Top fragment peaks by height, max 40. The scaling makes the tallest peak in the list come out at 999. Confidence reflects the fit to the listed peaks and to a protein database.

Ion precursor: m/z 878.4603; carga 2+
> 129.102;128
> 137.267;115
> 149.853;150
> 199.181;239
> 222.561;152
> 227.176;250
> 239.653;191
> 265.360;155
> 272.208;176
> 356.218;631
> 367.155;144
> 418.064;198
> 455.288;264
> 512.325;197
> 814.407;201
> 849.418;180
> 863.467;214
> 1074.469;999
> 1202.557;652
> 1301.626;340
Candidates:
1. LLEVVKGDETSAETHK (confidence 90%)
PTMs: none
Chemical formula: C75H126N20O28
Mass error: +0.6 ppm
Matched intensity: 63%
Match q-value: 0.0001
Organism: Trichoplusia ni
Neutral mass: 1754.906 Da
Marked peaks: 1074.47 is y10; 1202.56 is y11; 1301.63 is y12; 227.18 is b2; 356.22 is b3; 455.29 is b4; 129.10 is y1-H2O; 199.18 is a2

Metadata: The study covers Spodoptera frugiperda and Trichoplusia ni. Sample details: strain: High Five; material: cells; extract: tryptic peptides, high pH reversed-phase prefractionated; method: MaxQuant Andromeda peak list, HCD FTMS. The proteins underwent trypsin digestion. Where isotope peaks gave a fragment's charge, it was converted to its singly charged m/z.